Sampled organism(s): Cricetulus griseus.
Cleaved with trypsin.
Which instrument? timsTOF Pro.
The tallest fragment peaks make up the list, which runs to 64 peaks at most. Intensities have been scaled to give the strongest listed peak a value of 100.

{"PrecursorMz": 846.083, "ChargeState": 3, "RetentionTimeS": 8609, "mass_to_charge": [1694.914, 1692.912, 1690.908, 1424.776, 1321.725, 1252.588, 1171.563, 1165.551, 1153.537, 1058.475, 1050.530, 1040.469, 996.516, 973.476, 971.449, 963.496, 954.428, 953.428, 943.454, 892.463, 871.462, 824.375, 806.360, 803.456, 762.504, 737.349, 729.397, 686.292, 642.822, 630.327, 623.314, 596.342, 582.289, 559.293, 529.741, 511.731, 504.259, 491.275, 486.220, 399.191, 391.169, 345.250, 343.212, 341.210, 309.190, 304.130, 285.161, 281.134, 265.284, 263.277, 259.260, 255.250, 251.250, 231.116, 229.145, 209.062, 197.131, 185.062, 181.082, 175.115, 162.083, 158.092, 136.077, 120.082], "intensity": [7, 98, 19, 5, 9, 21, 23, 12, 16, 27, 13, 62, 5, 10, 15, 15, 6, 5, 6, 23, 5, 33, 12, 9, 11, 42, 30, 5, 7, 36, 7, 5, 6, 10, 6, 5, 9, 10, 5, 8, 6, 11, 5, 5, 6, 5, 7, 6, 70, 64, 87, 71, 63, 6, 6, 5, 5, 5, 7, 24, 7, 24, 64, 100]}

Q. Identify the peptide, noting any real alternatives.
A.
  (tmtpro)-GEMDSFSLISDSAYVAQNAAR [secure, 99%]

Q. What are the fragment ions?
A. imm(F) 120.082, imm(Y) 136.077, y1-NH3 158.092, b2 491.275, y5 559.293, y6 630.327, y7 729.397, b4 737.349, b5-H2O 806.360, b5 824.375, y8 892.463, a6 943.454, b6-H2O 953.428, y9 963.496, b6 971.449, b7-H2O 1040.469, y10 1050.530, b7 1058.475, b8-H2O 1153.537, y11 1165.551, b8 1171.563, y12 1252.588